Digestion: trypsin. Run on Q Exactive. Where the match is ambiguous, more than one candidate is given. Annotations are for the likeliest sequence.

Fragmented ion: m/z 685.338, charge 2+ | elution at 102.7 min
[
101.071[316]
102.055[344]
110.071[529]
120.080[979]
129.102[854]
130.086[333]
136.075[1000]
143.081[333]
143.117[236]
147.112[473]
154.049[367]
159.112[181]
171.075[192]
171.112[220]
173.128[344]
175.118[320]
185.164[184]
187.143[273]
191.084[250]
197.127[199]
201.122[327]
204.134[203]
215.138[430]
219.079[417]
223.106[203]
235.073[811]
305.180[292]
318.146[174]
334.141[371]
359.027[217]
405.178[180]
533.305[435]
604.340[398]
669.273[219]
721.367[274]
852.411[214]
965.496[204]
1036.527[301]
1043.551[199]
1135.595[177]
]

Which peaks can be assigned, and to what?
y1 at 147.11 | y2 at 204.13 | y3 at 305.18 | y7 at 721.37 | y8 at 852.41 | y9 at 965.50 | y10 at 1036.53 | y11 at 1135.60 | b2 at 235.07 | b3 at 334.14 | b4 at 405.18 | y1-H2O at 129.10 | y1-NH3 at 130.09 | b2-CH4SO at 171.08 | internal M(ox)VA at 318.15

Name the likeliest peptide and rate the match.
SM(ox)VALMDTSITGK (almost certain)